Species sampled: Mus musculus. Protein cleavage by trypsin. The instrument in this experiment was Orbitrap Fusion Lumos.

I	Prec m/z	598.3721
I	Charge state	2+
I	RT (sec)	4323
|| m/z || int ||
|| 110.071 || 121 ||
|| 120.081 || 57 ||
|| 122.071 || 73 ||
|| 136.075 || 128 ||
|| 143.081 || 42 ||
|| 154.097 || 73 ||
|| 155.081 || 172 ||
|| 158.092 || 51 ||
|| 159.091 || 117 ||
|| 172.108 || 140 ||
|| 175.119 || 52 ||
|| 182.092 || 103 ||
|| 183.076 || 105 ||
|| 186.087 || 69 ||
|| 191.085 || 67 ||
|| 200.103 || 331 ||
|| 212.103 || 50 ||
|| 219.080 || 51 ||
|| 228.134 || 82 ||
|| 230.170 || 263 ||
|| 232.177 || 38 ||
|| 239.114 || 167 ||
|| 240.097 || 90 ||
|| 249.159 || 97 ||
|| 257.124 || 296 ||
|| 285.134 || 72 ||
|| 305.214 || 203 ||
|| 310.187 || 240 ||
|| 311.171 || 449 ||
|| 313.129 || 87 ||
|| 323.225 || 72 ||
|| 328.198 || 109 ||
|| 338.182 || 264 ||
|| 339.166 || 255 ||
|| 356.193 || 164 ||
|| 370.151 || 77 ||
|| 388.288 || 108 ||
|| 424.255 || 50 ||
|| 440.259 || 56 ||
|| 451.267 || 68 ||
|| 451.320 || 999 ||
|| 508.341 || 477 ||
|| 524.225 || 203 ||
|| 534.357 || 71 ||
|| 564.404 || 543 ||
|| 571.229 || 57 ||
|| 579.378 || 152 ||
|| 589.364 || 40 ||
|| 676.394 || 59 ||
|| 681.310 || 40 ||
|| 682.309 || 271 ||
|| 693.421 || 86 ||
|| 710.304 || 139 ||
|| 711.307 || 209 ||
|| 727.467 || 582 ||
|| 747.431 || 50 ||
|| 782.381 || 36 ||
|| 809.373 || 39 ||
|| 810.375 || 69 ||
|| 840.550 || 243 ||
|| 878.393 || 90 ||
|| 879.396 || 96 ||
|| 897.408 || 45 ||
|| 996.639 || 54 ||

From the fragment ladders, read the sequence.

Precursor record: m/z 598.3721 | charge 2+ | neutral mass 1194.730 Da.

y ladder, starting at 19.018 for water plus a proton, read from the C-terminus:
y1 451.320: +432.302 = K(+304.21)
y2 564.404: +113.084 = L/I
y3 727.467: +163.063 = Y
y4 840.550: +113.083 = L/I
y? 996.639: +156.089 = a mass that would fit R, or G + V
End of the y ladder to MH+: 199.10 = a mass that would fit A + Q

The b-ion series, read from the N-terminus, with a start of 1.007 (one proton):
b2 200.103: +199.096 = a mass that would fit A + Q
b3 257.124: +57.021 = G
b4 356.193: +99.069 = V

Putting the steps together: [199.096]GVLYLK[+304.2071]. This is not a full sequence. L = Leu or Ile.

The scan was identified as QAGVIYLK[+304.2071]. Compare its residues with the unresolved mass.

QA weighs 199.096, for the gap of 199.096.
The whole peptide comes to 1194.730 Da, against 1194.730 measured.

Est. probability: 0.99
Marked peaks:
136.075,immonium Y
172.108,a2
182.092,b2-H2O
183.076,b2-NH3
200.103,b2
228.134,int. AGV
239.114,b3-H2O
240.097,b3-NH3
257.124,b3
305.214,intact tag
328.198,a4
338.182,b4-H2O
339.166,b4-NH3
356.193,b4
451.267,b5-H2O
451.320,y1
564.404,y2
589.364,prec-H2O(2+)
727.467,y3
840.550,y4
996.639,y6